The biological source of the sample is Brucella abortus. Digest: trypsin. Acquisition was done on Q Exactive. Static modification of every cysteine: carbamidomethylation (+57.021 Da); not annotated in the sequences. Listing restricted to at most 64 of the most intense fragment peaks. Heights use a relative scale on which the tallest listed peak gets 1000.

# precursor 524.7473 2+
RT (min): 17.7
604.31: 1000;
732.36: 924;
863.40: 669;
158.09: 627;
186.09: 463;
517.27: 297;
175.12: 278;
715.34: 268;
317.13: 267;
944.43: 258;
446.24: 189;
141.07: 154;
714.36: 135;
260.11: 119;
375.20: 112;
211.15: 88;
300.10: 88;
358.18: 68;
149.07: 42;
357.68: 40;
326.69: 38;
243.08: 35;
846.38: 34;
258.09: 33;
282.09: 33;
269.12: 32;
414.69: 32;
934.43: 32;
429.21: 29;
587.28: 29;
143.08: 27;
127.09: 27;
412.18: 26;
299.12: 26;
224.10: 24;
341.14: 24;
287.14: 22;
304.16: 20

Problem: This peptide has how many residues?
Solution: Residue count: 10.

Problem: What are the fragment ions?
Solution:
* 304.16 = y2 +ER
* 375.20 = y3 +A
* 446.24 = y4 +A
* 517.27 = y5 +A
* 604.31 = y6 +S
* 732.36 = y7 +Q
* 863.40 = y8 +M
* 186.09 = b2 +NA
* 317.13 = b3 +M
* 287.14 = y2-NH3
* 358.18 = y3-NH3
* 429.21 = y4-NH3
* 587.28 = y6-NH3
* 714.36 = y7-H2O
* 715.34 = y7-NH3
* 357.68 = y7-H2O++
* 846.38 = y8-NH3
* 299.12 = b3-H2O
* 300.10 = b3-NH3
* 158.09 = a2
* 143.08 = int(AA)
* 260.11 = int(MQ)

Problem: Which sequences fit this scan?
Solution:
1. NAMQSAAAER (almost certain, 99%)

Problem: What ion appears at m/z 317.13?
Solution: The signal at m/z 317.13 corresponds to b3, namely the first 3 residues (NAM), charge 1+.